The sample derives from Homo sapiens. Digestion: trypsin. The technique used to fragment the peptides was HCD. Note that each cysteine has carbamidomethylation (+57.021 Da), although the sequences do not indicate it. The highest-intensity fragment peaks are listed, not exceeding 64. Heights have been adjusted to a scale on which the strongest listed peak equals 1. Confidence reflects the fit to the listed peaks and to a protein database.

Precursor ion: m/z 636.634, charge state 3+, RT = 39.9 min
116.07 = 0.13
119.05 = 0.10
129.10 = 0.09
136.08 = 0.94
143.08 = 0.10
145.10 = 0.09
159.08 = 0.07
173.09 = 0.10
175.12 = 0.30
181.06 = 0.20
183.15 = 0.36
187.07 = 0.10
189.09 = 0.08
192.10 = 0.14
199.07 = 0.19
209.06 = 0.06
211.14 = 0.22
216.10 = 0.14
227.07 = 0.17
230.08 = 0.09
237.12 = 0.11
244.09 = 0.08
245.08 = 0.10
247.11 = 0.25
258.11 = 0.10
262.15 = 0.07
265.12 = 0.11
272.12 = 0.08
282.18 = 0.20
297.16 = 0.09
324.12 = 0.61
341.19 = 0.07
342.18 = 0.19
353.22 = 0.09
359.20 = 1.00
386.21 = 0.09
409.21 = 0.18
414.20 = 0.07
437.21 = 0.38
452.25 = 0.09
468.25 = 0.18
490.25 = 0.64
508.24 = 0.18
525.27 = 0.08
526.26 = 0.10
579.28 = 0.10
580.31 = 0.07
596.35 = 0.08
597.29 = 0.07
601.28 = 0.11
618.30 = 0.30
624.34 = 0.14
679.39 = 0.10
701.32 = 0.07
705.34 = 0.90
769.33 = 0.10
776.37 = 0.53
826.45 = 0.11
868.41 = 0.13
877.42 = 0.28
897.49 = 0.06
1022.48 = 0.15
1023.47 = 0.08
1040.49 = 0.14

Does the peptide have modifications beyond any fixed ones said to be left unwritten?
No, there is none to report.

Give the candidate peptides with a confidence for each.
EDPLAADGVYTASQMPSR
Assignment confidence: confident

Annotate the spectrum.
y1 175.12, y2 262.15, y3 359.20, y4 490.25, y5 618.30, y6 705.34, y7 776.37, y8 877.42, y9 1040.49, b2 245.08, b5 526.26, b6 597.29, b8 769.33, b9 868.41, y3-H2O 341.19, y3-NH3 342.18, y5-NH3 601.28, y9-H2O 1022.48, y9-NH3 1023.47, b2-H2O 227.07, b3-H2O 324.12, b4-H2O 437.21, b5-H2O 508.24, b6-H2O 579.28, int AA 143.08, int TA-CO 145.10, int AS 159.08, int TA 173.09, int PL-CO 183.15, int AD 187.07, int PL 211.14, int SQ 216.10, int YT-CO 237.12, int ADG 244.09, int YT-H2O 247.11, int AAD 258.11, int YT 265.12, int DGV 272.12, int PLA 282.18, int PLAA 353.22, int PLAAD 468.25, int PLAADG 525.27, imm. Y 136.08

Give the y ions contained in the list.
y1, y2, y3, y4, y5, y6, y7, y8 and y9.

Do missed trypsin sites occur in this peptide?
None.

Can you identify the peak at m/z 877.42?
You are looking at y8 at m/z 877.42, which corresponds to the last 8 residues (TASQMPSR), charge 1+.

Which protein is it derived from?
Cyclic AMP-responsive element-binding protein 3-like protein 1 (CREB3L1, Q96BA8), residues 406 to 423.